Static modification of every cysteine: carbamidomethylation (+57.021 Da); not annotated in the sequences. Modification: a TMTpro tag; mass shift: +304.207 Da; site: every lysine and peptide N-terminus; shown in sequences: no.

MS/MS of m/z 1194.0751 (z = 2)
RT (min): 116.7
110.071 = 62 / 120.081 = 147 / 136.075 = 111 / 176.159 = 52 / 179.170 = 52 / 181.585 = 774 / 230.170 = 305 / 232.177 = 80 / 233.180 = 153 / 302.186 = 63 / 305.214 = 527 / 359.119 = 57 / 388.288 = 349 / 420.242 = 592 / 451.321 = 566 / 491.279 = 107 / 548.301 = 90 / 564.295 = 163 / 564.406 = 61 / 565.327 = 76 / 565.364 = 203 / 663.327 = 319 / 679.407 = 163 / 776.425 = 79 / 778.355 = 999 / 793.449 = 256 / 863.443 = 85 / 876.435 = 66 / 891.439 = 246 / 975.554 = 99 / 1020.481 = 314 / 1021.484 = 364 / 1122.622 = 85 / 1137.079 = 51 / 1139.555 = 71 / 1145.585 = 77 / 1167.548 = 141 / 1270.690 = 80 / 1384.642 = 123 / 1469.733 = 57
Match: DAGDDIEFFS[+79.9663]INNNK (99%)
Modified residues: phosphorylation on S10; Formula: C89[13C]14H158N21[15N]4O37P; Precursor error: +0.7 ppm; Cleavages seen: 12 of 14; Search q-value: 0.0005; From protein: Tyrosine kinase-like protein, putative (PF3D7_0623800, C6KT74); Protein positions: 1216-1230; Protein's organism: Plasmodium falciparum; Order not fixed by the main ion series: F9-I11
Fragment assignments: 120.08 imm. F | 305.21 cleaved tag | 359.12 int. AGDD | 420.24 b1+ | 451.32 y1+ | 491.28 b2+ | 548.30 b3+ | 565.36 y2+ | 663.33 b4+ | 679.41 y3+ | 776.43 y4-NH3+ | 778.36 b5+ | 793.45 y4+ | 863.44 a6+ | 891.44 b6+ | 975.55 y6-H3PO4+ | 1020.48 b7+ | 1021.48 b7+ isotope | 1122.62 y7-H3PO4+ | 1139.56 a8+ | 1167.55 b8+

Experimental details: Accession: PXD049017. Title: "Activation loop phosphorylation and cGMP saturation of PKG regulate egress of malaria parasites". In terms of species, the sample is from Plasmodium falciparum 3D7. Recorded for this sample: strain: 3D7; material: schizonts; treatment: compound 2 for 2 h then washout for 15 min; extract: phosphopeptides (SMOAC TiO2 and Fe-NTA), high pH reversed-phase fraction; tmt mix: PKG-GFP control, pkg T695A and pkg T695E lines (rapamycin treated), 3 biological x 2 technical replicates; fraction: 4. Protease for the digest: trypsin. Data were collected with HCD fragmentation on Orbitrap Eclipse.